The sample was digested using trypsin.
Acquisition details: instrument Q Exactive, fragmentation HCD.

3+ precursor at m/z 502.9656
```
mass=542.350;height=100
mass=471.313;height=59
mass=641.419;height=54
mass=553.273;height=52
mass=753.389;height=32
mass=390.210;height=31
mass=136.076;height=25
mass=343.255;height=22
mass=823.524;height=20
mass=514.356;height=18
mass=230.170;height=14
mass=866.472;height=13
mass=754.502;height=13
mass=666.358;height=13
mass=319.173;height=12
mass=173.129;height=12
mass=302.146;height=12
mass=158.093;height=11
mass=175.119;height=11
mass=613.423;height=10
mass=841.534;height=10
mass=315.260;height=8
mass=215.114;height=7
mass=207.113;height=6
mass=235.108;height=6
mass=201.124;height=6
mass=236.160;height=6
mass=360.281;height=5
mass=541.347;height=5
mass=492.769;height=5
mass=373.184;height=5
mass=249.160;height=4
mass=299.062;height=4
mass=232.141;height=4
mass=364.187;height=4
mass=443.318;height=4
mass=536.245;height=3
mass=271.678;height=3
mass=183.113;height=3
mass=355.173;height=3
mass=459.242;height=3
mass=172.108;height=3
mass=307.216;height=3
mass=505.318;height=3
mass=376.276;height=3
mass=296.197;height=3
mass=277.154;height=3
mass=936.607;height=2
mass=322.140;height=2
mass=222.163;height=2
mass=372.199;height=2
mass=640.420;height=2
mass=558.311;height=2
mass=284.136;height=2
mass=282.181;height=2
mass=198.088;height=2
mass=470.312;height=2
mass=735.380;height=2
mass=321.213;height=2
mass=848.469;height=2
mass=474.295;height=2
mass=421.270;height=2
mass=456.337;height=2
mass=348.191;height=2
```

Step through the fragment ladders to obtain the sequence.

A precursor at m/z 502.9656 with charge 3+ means a neutral mass of 1505.875 Da.

For the y series, read from the C-terminus and start from water plus a proton (19.018):
y1 175.119: +156.101 = R
y2 232.141: +57.022 = G
y3 319.173: +87.032 = S
y4 390.210: +71.037 = A
y5 553.273: +163.063 = Y
y6 666.358: +113.085 = L/I
y7 753.389: +87.031 = S
y8 866.472: +113.083 = L/I
From: last y ion; to: whole peptide (MH+); difference: 640.41 = a stretch of undetermined residues

Starting from a proton (1.007), the b series reads from the N-terminus:
b1 343.255: +342.248 = L/I with the terminal +229.16
b2 471.313: +128.058 = Q
b3 542.350: +71.037 = A
b4 641.419: +99.069 = V
b5 754.502: +113.083 = L/I
b6 841.534: +87.032 = S

This spectrum was matched to (tmt)-IQAVLSLYASGR, which has a computed mass of 1505.877 Da. The masses do not tell L from I, so that choice is not read from the ladders.

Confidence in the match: 99%
Assigned peaks: 136.08 Imm-Y; 158.09 y1-NH3; 173.13 int(LS-CO); 175.12 y1; 183.11 int(LS-H2O); 201.12 int(LS); 207.11 int(YA-CO); 215.11 y2-NH3; 230.17 intact tag; 232.14 y2; 235.11 int(YA); 249.16 int(LY-CO); 277.15 int(LY); 302.15 y3-NH3; 315.26 a1; 319.17 y3; 322.14 int(YAS); 343.26 b1; 348.19 int(LYA); 364.19 int(SLY); 372.20 y4-H2O; 373.18 y4-NH3; 390.21 y4; 443.32 a2; 471.31 b2; 514.36 a3; 536.25 y5-NH3; 542.35 b3; 553.27 y5; 613.42 a4; 641.42 b4; 666.36 y6; 735.38 y7-H2O; 753.39 y7; 754.50 b5; 823.52 b6-H2O; 841.53 b6; 848.47 y8-H2O; 866.47 y8; 936.61 b7-H2O